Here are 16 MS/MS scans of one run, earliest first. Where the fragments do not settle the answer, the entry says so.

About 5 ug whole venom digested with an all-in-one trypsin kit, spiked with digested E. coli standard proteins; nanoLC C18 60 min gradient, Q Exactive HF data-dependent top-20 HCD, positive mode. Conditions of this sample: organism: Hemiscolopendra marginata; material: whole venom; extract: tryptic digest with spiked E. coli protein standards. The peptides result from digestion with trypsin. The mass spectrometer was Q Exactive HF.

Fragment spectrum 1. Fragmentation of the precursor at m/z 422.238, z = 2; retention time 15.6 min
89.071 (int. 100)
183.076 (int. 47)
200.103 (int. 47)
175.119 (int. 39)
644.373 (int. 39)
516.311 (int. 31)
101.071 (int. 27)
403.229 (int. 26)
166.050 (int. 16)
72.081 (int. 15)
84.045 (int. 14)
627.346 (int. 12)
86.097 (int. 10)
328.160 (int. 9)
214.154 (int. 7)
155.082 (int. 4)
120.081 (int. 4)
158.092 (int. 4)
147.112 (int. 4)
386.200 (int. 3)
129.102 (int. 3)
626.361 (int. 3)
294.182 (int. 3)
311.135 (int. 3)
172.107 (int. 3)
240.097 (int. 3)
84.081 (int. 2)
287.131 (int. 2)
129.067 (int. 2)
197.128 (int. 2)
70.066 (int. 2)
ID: AQQIVER
ID confidence: confident, 99%
Matched intensity: 69%
Cleavages seen: 4 of 6
Observed mass: 842.461 Da
Ions assigned: 175.12 = y1 +R | 403.23 = y3 +VE | 516.31 = y4 +I | 644.37 = y5 +Q | 200.10 = b2 +AQ | 328.16 = b3 +Q | 158.09 = y1-NH3 | 287.13 = y2-NH3 | 386.20 = y3-NH3 | 626.36 = y5-H2O | 627.35 = y5-NH3 | 183.08 = b2-NH3 | 311.14 = b3-NH3 | 172.11 = a2 | 72.08 = immonium V | 84.05 = immonium E-H2O | 86.10 = immonium L/I | 101.07 = immonium Q

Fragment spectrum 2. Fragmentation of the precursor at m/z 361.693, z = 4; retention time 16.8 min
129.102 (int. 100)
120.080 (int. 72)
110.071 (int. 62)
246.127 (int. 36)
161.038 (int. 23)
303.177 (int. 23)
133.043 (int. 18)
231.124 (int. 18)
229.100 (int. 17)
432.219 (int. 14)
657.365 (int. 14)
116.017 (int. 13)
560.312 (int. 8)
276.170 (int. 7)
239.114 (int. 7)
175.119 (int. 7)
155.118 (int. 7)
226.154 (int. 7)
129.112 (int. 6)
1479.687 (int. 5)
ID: C(cam)IFKHTPKEQR
ID confidence: confident, 99%
Matched intensity: 61%
Cleavages seen: 5 of 10
Observed mass: 1442.743 Da
Ions assigned: 175.12 = y1 +R | 303.18 = y2 +Q | 432.22 = y3 +E | 560.31 = y4 +K | 657.37 = y5 +P | 133.04 = a1 | 246.13 = a2 | 226.15 = internal PK | 239.11 = internal HT | 276.17 = internal FK | 110.07 = immonium H | 120.08 = immonium F | 129.11 = immonium R

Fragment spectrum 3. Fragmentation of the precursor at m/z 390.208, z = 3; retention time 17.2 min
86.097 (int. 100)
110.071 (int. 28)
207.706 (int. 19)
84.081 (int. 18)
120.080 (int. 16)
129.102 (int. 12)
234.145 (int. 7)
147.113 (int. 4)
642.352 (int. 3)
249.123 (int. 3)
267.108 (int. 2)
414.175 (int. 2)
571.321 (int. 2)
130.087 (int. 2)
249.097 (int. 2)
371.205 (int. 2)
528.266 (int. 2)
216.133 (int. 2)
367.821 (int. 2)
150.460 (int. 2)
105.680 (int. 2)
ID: IFEHASIHSK
ID confidence: confident, 99%
Matched intensity: 88%
Cleavages seen: 6 of 9
Observed mass: 1167.602 Da
Ions assigned: 147.11 = y1 +K | 234.15 = y2 +S | 371.21 = y3 +H | 571.32 = y5 +SI | 642.35 = y6 +A | 528.27 = y9²⁺ +FEH | 129.10 = y1-H2O | 130.09 = y1-NH3 | 216.13 = y2-H2O | 249.10 = internal EH-H2O | 267.11 = internal EH | 414.18 = internal FEH | 84.08 = immonium K-NH3 | 86.10 = immonium L/I | 110.07 = immonium H | 120.08 = immonium F

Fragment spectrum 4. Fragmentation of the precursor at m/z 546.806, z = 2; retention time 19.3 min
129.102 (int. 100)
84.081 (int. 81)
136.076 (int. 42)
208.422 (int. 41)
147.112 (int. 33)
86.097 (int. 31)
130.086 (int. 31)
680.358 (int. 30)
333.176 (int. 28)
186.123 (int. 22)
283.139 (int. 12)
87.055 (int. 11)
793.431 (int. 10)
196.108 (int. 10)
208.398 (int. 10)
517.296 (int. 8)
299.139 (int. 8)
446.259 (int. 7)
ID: NGKLYAIGEK
ID confidence: confident, 99%
Matched intensity: 85%
Cleavages seen: 5 of 9
Observed mass: 1091.597 Da
Ions assigned: 147.11 = y1 +K | 333.18 = y3 +GE | 446.26 = y4 +I | 517.30 = y5 +A | 680.36 = y6 +Y | 129.10 = y1-H2O | 130.09 = y1-NH3 | 283.14 = b3-NH3 | 87.06 = a1 | 186.12 = internal GK | 84.08 = immonium K-NH3 | 86.10 = immonium L/I | 136.08 = immonium Y

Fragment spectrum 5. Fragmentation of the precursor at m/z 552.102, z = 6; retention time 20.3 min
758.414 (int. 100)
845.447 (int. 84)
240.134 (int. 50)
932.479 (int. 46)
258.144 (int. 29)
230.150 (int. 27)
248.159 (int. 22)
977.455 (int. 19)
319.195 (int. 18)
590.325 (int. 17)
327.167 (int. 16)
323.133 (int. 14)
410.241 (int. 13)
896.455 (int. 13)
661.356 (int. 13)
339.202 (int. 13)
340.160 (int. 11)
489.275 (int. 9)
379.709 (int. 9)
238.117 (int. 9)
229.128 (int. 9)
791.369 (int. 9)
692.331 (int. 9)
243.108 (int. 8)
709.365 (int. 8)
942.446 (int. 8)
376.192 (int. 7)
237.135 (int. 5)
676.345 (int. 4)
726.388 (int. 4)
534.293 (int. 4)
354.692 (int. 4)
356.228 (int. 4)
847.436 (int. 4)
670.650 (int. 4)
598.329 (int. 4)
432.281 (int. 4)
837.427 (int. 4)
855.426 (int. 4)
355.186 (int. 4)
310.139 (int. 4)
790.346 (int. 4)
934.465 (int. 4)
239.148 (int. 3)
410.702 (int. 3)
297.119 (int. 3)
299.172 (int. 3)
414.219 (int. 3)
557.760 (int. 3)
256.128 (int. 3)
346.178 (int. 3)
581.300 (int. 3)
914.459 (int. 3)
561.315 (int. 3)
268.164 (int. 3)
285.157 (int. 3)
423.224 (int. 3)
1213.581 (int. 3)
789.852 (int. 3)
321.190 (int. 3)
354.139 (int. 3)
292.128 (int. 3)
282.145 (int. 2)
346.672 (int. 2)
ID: KHRDLDTWYKEQSAAM(ox)SQEAASPATVQSR
ID confidence: possible, 55%
Observed mass: 3306.568 Da
Ions assigned: 489.28 = y4 | 590.33 = y5 +T | 661.36 = y6 +A | 758.41 = y7 +P | 379.71 = y7²⁺ | 845.45 = y8 +S | 423.22 = y8²⁺ | 414.22 = y8-H2O²⁺ | 238.12 = internal ASP-H2O | 256.13 = internal ASP | 327.17 = internal AASP

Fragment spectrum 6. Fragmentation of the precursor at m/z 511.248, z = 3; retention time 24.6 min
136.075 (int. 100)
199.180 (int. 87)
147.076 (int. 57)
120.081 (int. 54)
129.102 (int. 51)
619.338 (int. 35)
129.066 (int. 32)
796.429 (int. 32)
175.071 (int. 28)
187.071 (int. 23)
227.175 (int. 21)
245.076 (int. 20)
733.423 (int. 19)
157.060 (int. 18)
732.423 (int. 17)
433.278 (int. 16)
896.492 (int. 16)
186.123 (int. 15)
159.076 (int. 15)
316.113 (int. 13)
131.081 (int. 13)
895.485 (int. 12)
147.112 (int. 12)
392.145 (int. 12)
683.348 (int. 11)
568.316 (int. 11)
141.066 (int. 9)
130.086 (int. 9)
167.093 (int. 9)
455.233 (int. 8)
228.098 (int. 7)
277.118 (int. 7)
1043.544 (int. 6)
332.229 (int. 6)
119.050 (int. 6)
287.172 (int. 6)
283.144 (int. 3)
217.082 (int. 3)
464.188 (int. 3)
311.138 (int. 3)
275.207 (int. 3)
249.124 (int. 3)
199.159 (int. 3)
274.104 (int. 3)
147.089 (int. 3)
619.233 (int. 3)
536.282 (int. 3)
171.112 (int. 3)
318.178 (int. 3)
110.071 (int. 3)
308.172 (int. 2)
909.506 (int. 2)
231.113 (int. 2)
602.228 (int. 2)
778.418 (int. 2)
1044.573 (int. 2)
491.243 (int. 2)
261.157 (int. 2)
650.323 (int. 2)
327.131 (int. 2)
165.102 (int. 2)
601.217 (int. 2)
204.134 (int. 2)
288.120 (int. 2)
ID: SSADEFYLGETGKK
ID confidence: confident, 99%
Matched intensity: 66%
Cleavages seen: 8 of 13
Observed mass: 1530.722 Da
Ions assigned: 147.11 = y1 +K | 275.21 = y2 +K | 332.23 = y3 +G | 433.28 = y4 +T | 619.34 = y6 +GE | 732.42 = y7 +L | 895.49 = y8 +Y | 175.07 = b2 +SS | 129.10 = y1-H2O | 130.09 = y1-NH3 | 157.06 = b2-H2O | 228.10 = b3-H2O | 619.23 = b6-H2O | 147.08 = a2 | 131.08 = internal SA-CO | 141.07 = internal SA-H2O | 159.08 = internal SA | 171.11 = internal LG | 186.12 = internal GK | 187.07 = internal AD | 217.08 = internal DE-CO | 245.08 = internal DE | 249.12 = internal EF-CO | 274.10 = internal SAD | 277.12 = internal EF | 283.14 = internal FY-CO | 287.17 = internal TGK | 288.12 = internal GET | 311.14 = internal FY | 316.11 = internal ADE | 392.15 = internal DEF | 120.08 = immonium F | 136.08 = immonium Y

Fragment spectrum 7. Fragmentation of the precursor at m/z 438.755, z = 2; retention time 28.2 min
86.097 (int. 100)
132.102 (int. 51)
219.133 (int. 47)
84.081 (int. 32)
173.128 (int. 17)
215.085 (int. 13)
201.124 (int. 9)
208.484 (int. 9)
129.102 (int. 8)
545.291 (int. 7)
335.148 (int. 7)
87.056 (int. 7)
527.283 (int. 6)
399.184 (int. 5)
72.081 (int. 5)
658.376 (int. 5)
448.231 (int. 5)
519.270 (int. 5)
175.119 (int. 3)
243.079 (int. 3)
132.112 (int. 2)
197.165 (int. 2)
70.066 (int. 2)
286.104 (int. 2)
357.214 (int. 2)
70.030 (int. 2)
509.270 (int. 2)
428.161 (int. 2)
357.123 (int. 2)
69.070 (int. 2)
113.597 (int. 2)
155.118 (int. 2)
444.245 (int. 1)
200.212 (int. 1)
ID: KLDSTISL
ID confidence: confident, 99%
Matched intensity: 71%
Cleavages seen: 5 of 7
Observed mass: 875.495 Da
Ions assigned: 132.10 = y1 +L | 219.13 = y2 +S | 357.21 = b3 +KLD | 444.25 = b4 +S | 545.29 = b5 +T | 658.38 = b6 +I | 201.12 = y2-H2O | 527.28 = b5-H2O | 84.08 = immonium K-NH3 | 86.10 = immonium L/I

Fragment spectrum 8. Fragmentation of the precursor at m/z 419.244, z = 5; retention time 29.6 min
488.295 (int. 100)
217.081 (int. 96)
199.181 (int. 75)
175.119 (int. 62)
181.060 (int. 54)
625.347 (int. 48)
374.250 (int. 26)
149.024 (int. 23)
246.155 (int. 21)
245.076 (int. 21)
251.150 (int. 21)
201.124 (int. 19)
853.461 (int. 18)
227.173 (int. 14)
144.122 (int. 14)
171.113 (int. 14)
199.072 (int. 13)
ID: GLDEQTKKLILDLHNKAR
ID confidence: probable, 90%
Matched intensity: 81%
Cleavages seen: 7 of 17
Observed mass: 2091.184 Da
Ions assigned: 175.12 = y1 +R | 246.16 = y2 +A | 374.25 = y3 +K | 488.30 = y4 +N | 625.35 = y5 +H | 853.46 = y7 +DL | 171.11 = b2 +GL | 199.18 = internal LI-CO | 217.08 = internal DE-CO | 227.17 = internal LI | 245.08 = internal DE | 251.15 = internal LH

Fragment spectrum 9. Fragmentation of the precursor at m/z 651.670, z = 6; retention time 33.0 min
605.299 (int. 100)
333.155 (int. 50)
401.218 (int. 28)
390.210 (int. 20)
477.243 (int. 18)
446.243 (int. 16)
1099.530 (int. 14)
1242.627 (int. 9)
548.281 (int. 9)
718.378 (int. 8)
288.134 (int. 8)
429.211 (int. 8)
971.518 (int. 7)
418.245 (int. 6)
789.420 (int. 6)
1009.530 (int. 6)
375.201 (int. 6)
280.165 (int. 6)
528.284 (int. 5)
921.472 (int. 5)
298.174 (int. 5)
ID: ANFIRPGKRPQSSTC(cam)PSIFVNEKGDVVMAIGASGGTR
ID confidence: possible, 60%
Observed mass: 3903.976 Da
Ions assigned: 390.21 = y4 | 477.24 = y5 +S | 548.28 = y6 +A | 605.30 = y7 +G | 718.38 = y8 +I | 789.42 = y9 +A | 333.16 = b3 +ANF | 446.24 = b4 +I | 429.21 = b4-NH3 | 418.25 = a4 | 280.17 = internal PSI-H2O | 298.17 = internal PSI | 375.20 = internal NFI

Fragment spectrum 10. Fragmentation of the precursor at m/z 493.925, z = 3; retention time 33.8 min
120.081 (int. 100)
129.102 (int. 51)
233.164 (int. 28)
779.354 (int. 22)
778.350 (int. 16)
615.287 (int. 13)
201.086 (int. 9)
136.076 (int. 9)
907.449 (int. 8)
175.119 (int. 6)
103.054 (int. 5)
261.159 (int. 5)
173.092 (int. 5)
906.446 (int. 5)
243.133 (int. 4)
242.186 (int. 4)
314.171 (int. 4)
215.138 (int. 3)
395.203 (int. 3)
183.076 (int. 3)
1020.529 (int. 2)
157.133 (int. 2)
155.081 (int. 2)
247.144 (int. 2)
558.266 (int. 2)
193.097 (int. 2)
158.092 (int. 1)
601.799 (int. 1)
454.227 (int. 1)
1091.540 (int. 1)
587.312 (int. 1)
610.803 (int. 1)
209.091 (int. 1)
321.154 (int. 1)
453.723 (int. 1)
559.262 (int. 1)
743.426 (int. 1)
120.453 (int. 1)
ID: FLEALKYGYGYR
ID confidence: confident, 99%
Matched intensity: 68%
Cleavages seen: 7 of 11
Observed mass: 1478.753 Da
Ions assigned: 175.12 = y1 +R | 395.20 = y3 +GY | 558.27 = y4 +Y | 615.29 = y5 +G | 778.35 = y6 +Y | 906.45 = y7 +K | 453.72 = y7²⁺ | 261.16 = b2 +FL | 158.09 = y1-NH3 | 321.15 = y2-NH3 | 601.80 = y10-NH3²⁺ | 233.16 = a2 | 173.09 = internal EA-CO | 183.08 = internal EA-H2O | 201.09 = internal EA | 215.14 = internal LE-CO | 242.19 = internal LK | 243.13 = internal LE | 314.17 = internal LEA | 120.08 = immonium F | 136.08 = immonium Y

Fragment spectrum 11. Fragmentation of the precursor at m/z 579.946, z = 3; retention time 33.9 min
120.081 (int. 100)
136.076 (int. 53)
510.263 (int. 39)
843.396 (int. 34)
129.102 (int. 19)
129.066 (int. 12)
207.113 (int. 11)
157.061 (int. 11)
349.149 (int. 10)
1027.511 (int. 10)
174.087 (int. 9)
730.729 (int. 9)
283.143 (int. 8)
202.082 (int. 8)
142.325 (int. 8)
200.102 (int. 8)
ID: NSFYAQALGEFPHEK
ID confidence: probable, 90%
Matched intensity: 86%
Cleavages seen: 6 of 14
Observed mass: 1736.816 Da
Ions assigned: 207.11 = y3²⁺ +HEK | 510.26 = y4 +P | 843.40 = y7 +GEF | 1027.51 = y9 +AL | 202.08 = b2 +NS | 349.15 = b3 +F | 129.10 = y1-H2O | 174.09 = a2 | 200.10 = internal AQ | 120.08 = immonium F | 136.08 = immonium Y

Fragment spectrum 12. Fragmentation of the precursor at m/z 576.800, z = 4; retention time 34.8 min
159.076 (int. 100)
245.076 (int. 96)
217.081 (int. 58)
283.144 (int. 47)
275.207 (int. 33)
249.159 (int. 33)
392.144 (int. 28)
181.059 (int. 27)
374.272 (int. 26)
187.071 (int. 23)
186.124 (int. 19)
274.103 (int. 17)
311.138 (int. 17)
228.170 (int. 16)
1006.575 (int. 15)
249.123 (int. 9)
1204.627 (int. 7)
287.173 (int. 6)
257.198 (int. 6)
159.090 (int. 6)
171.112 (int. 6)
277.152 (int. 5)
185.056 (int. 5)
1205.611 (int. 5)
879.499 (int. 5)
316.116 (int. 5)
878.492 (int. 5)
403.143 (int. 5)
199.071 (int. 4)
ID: SADEFYLGETGKKFLEDVKK
ID confidence: probable, 90%
Matched intensity: 38%
Cleavages seen: 7 of 19
Observed mass: 2303.171 Da
Ions assigned: 275.21 = y2 +KK | 374.27 = y3 +V | 878.49 = y7 | 1006.58 = y8 +K | 159.08 = b2 +SA | 274.10 = b3 +D | 403.14 = b4 +E | 257.20 = y2-H2O | 392.14 = internal DEF | 879.50 = y7 isotope

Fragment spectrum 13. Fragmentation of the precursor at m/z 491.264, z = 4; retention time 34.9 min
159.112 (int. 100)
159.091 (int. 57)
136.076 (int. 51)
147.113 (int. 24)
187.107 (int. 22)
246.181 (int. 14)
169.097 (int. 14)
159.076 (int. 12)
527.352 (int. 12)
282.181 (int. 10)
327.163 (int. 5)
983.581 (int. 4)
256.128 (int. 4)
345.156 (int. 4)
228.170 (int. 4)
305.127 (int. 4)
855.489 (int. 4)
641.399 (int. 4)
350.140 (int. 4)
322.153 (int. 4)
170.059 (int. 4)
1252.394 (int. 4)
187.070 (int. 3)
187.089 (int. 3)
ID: SVSAWYGEVKDVNPAIVK
ID confidence: probable, 90%
Matched intensity: 94%
Cleavages seen: 7 of 17
Observed mass: 1961.027 Da
Ions assigned: 147.11 = y1 +K | 246.18 = y2 +V | 527.35 = y5 +PAI | 641.40 = y6 +N | 855.49 = y8 +DV | 983.58 = y9 +K | 187.11 = b2 +SV | 228.17 = y2-H2O | 169.10 = b2-H2O | 256.13 = b3-H2O | 327.16 = b4-H2O | 159.11 = a2 | 159.08 = internal SA | 187.07 = internal GE | 282.18 = internal PAI | 345.16 = internal SAW | 136.08 = immonium Y | 159.09 = immonium W

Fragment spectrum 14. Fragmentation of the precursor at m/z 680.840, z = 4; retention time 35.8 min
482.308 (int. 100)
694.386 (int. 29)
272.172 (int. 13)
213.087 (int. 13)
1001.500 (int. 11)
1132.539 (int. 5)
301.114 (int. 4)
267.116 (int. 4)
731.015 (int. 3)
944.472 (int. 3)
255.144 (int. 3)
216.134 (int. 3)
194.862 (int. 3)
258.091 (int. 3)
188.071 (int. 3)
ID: KTSKYQYLGENIYMGSYPDPIPR
ID confidence: probable, 90%
Matched intensity: 92%
Cleavages seen: 6 of 22
Observed mass: 2719.331 Da
Ions assigned: 272.17 = y2 +PR | 482.31 = y4 +PI | 694.39 = y6 +PD | 944.47 = y8 +SY | 1001.50 = y9 +G | 1132.54 = y10 +M | 255.14 = y2-NH3 | 213.09 = internal PD | 216.13 = internal SK | 301.11 = internal GEN

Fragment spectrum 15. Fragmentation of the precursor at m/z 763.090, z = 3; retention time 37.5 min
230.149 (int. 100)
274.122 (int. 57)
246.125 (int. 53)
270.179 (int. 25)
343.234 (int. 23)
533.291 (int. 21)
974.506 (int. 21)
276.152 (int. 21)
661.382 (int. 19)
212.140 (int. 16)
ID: TKIC(cam)LELDIVQEAIKKEEK
ID confidence: probable, 90%
Matched intensity: 87%
Cleavages seen: 5 of 18
Observed mass: 2286.248 Da
Ions assigned: 276.15 = y2 +EK | 533.29 = y4 +KE | 661.38 = y5 +K | 230.15 = b2 +TK | 343.23 = b3 +I | 212.14 = b2-H2O | 246.13 = internal IC(cam)-CO | 274.12 = internal IC(cam)

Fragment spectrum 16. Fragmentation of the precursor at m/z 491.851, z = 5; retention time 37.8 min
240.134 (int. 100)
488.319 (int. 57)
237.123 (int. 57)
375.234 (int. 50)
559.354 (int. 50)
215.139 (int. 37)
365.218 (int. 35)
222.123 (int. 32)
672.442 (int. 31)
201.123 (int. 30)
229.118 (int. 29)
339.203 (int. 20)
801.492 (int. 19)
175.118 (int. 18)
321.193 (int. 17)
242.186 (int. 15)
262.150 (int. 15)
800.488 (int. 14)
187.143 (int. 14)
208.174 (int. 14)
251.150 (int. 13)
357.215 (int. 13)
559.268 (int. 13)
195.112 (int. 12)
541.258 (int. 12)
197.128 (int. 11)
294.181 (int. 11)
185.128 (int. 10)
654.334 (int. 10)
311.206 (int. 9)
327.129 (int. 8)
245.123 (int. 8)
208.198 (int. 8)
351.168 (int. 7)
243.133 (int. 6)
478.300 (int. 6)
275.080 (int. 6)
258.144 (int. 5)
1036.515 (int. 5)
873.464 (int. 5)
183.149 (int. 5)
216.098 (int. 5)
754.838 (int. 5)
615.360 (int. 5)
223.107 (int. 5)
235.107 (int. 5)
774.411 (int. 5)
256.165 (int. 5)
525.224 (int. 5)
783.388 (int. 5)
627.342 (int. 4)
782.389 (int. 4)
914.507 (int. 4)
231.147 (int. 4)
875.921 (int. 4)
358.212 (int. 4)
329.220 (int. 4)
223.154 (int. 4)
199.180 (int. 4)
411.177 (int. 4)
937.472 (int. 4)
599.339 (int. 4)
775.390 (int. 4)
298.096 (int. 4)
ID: IEKVEILRDFYC(cam)NC(cam)HIKFA
ID confidence: probable, 90%
Matched intensity: 16%
Cleavages seen: 7 of 18
Observed mass: 2454.219 Da
Ions assigned: 237.12 = y2 +FA | 365.22 = y3 +K | 478.30 = y4 +I | 615.36 = y5 +H | 775.39 = y6 +C(cam) | 243.13 = b2 +IE | 599.34 = b5 +KVE | 215.14 = a2
Likely also present: LTENTLQLAIISR (3+, m/z 491.29): 175.12 = y1 | 262.15 = y2 | 375.23 = y3 | 488.32 = y4 | 559.27 = b5 | 559.35 = y5 | 672.44 = y6